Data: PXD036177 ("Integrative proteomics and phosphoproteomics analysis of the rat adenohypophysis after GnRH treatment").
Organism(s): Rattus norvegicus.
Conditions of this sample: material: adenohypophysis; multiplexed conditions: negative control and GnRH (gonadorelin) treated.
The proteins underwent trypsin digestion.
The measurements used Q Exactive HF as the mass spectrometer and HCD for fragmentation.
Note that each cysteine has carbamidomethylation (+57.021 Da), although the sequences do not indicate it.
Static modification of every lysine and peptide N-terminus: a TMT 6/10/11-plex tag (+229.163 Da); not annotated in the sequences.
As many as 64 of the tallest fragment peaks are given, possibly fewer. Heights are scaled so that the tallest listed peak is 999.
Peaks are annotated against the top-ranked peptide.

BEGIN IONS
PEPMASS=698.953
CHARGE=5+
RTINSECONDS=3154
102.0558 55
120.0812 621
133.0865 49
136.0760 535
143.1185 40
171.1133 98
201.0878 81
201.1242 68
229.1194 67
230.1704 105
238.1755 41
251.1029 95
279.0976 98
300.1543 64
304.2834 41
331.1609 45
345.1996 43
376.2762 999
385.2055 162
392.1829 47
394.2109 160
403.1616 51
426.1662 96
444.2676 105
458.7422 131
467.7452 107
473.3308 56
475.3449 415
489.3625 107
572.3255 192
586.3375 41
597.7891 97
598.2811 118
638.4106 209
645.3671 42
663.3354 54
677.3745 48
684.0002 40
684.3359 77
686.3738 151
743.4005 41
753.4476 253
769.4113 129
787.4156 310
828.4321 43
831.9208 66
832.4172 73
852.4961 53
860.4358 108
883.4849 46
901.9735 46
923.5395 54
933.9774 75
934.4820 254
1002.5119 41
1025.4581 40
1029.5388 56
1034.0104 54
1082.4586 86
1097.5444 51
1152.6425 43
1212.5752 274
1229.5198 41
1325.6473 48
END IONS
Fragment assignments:
102.0558 → imm. E
120.0812 → imm. F
136.0760 → imm. Y
143.1185 → int(VA-CO)
171.1133 → int(VA)
201.0878 → int(AE)
201.1242 → int(DI-CO)
229.1194 → int(DI)
230.1704 → cleaved tag
238.1755 → y2++
251.1029 → int(YD-CO)
279.0976 → int(YD)
300.1543 → int(VAE)
345.1996 → b1
376.2762 → y1
392.1829 → int(YDI)
426.1662 → int(FYD)
444.2676 → b2
475.3449 → y2
572.3255 → b3
638.4106 → y3
645.3671 → y9++
686.3738 → b4
753.4476 → y4
769.4113 → b5-H2O
787.4156 → b5
828.4321 → y13-CH4SO++
831.9208 → y12++
832.4172 → y12++ 13C
852.4961 → y5
860.4358 → y13++
901.9735 → y14-CH4SO++
923.5395 → y6
933.9774 → y14++
934.4820 → b6
1034.0104 → y16++
1097.5444 → b7
1152.6425 → y8
1212.5752 → b8
1325.6473 → b9
Interpretation: DVQNTFYDIVAEFGPM(ox)EHTQAVDYVK
Assignment confidence: 0.99
Formula: C152[13C]8H238N34[15N]2O49S; Theoretical neutral mass: 3489.7168 Da; Matched intensity: 78%; Backbone bonds with an ion: 21 of 25; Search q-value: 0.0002; Protein: NADPH--cytochrome P450 reductase (Por, P00388); Residues: 639-664; Organism: Rattus norvegicus; Observed mass: 3489.729 Da; Order not shown by the fragments: A11-E12, P15-E17, T19-Q20